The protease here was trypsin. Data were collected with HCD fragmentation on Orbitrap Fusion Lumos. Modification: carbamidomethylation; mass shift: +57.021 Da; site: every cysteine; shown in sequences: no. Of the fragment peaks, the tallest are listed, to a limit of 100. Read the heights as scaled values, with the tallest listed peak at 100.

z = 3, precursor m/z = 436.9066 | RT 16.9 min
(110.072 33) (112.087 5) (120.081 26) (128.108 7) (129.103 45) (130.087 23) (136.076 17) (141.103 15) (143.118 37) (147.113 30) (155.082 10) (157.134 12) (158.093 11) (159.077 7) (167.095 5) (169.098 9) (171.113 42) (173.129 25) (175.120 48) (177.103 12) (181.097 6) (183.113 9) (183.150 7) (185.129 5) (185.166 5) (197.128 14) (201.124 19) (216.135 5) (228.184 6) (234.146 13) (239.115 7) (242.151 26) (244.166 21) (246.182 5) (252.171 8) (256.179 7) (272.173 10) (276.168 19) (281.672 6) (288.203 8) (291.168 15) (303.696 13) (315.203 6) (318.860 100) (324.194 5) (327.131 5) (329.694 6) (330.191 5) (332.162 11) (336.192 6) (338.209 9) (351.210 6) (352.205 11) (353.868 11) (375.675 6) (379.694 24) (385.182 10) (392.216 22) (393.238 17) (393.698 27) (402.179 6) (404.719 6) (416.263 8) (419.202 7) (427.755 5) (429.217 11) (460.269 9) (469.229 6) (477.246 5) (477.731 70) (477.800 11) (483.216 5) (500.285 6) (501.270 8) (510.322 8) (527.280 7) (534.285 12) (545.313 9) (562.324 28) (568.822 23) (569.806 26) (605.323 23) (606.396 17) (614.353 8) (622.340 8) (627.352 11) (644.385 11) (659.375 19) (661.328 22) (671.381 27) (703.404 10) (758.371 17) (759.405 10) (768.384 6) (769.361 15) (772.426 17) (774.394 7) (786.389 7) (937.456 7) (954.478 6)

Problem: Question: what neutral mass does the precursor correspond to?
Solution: First m/z − 1.00728, then × 3: 1307.698 Da.

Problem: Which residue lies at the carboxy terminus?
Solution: R, that is, arginine.

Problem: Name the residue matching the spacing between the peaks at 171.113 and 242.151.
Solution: Taking the difference yields 71.038, in agreement with alanine (A), residue mass 71.037.

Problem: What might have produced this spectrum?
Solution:
1) VAALPAPNDRER (0.99)

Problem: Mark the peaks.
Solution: immonium R-NH3 112.09; a2 143.12; y1-NH3 158.09; b2 171.11; y1 175.12; b3 242.15; internal-PND 327.13; y6-NH3++ 385.18; y6++ 393.70; y7++ 429.22; y3 460.27; y8-NH3++ 469.23; y9++ 534.29; y10++ 569.81; y11++ 605.32; y6-H2O 768.38; y6-NH3 769.36; y6 786.39; y8-NH3 937.46; y8 954.48

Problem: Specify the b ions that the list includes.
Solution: b2 and b3.

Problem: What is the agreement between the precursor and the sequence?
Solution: That is an error of +2.6 ppm, since the calculated m/z is 436.9055.

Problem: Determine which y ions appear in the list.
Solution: y1, y3, y6, y7, y8, y9, y10 and y11.

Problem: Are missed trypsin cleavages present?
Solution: 1 found, after R10.